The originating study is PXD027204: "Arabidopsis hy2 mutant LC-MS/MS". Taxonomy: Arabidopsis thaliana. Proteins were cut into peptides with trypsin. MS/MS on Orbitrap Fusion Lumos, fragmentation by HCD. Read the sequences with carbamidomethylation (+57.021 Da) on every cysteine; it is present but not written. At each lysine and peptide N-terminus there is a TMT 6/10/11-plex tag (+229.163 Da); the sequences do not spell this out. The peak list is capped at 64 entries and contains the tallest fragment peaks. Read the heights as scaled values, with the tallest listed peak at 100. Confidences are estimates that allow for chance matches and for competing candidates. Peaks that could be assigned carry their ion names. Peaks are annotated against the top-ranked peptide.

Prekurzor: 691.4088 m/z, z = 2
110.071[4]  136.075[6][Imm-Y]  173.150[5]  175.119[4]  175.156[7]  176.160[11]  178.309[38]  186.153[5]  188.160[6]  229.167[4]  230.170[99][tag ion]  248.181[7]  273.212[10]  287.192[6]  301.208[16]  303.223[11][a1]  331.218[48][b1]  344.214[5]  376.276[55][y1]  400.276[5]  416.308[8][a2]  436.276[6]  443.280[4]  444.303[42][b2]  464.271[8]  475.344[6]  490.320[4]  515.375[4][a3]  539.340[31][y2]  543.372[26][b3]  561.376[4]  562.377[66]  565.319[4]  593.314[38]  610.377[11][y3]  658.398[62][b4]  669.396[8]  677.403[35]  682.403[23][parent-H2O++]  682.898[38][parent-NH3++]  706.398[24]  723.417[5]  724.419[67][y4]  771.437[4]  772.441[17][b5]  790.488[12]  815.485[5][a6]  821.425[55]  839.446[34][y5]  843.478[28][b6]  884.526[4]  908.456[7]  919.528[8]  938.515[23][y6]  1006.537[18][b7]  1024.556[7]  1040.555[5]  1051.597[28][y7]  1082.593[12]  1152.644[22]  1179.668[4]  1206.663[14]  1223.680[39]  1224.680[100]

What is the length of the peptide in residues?
It has 8 residues.

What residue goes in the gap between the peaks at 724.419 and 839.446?
The observed gap, 115.027, agrees with the residue mass of aspartate (D), 115.027.

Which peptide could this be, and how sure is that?
TLVDNAYK (secure)

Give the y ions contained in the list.
y1, y2, y3, y4, y5, y6 and y7.

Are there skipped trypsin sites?
None.